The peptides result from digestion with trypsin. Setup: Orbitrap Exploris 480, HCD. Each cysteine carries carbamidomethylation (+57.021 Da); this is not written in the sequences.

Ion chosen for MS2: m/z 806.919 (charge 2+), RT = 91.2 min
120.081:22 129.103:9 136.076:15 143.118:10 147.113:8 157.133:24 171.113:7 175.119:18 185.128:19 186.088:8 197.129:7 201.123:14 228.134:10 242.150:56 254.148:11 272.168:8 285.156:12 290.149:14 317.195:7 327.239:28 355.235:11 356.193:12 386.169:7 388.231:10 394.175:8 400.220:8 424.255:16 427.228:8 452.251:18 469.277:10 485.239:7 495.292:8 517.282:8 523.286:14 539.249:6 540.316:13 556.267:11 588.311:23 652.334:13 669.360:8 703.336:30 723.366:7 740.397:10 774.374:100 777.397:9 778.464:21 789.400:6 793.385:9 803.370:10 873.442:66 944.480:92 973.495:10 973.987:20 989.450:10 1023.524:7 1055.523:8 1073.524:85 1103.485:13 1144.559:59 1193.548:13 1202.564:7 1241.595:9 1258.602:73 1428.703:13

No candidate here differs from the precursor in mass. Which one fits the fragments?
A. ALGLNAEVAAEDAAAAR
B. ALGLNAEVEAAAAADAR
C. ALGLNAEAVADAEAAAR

The answer is C, ALGLNAEAVADAEAAAR. Ion types: b and y; matched: 16 for A, 12 for B and 19 for C.

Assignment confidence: 99%
Assigned peaks: [(175.119, "y1+"), (317.195, "y3+"), (388.231, "y4+"), (588.311, "y6+"), (703.336, "y7+"), (774.374, "y8+"), (873.442, "y9+"), (944.480, "y10+"), (1073.524, "y11+"), (1144.559, "y12+"), (1258.602, "y13+"), (1428.703, "y15+"), (185.128, "b2+"), (242.150, "b3+"), (355.235, "b4+"), (469.277, "b5+"), (540.316, "b6+"), (669.360, "b7+"), (740.397, "b8+"), (1055.523, "y11-H2O+"), (452.251, "b5-NH3+"), (523.286, "b6-NH3+"), (652.334, "b7-NH3+"), (723.366, "b8-NH3+"), (157.133, "a2+"), (327.239, "a4+"), (143.118, "LG-CO internal"), (171.113, "LG internal"), (186.088, "NA internal"), (228.134, "LN internal"), (285.156, "GLN internal"), (356.193, "GLNA internal"), (386.169, "NAEA internal")]